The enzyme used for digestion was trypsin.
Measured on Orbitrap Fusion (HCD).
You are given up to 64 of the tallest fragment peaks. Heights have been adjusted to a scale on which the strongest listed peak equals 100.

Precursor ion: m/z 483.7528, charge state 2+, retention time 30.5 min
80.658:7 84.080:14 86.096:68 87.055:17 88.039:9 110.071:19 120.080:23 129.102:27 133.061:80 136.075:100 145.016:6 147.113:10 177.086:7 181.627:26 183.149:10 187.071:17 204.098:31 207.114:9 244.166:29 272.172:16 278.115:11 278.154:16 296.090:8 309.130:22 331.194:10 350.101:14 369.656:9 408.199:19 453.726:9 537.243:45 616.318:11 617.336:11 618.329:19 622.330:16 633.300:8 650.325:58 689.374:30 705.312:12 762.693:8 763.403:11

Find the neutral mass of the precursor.
Subtract 1.00728 from the m/z and multiply the result by 2: 965.491 Da.

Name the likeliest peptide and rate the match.
NGHVEIIAN
Probability: 99%

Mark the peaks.
y1 +N 133.061; y2 +A 204.098; b3 +NGH 309.130; b4 +V 408.199; b5 +E 537.243; b6 +I 650.325; b7 +I 763.403; y2-17 187.071; b6-17 633.300; a1 87.055; a6 622.330; immonium L/I 86.096; immonium H 110.071

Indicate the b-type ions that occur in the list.
b3, b4, b5, b6 and b7.

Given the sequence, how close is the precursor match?
A theoretical m/z of 483.7538 puts the error at -2.1 ppm.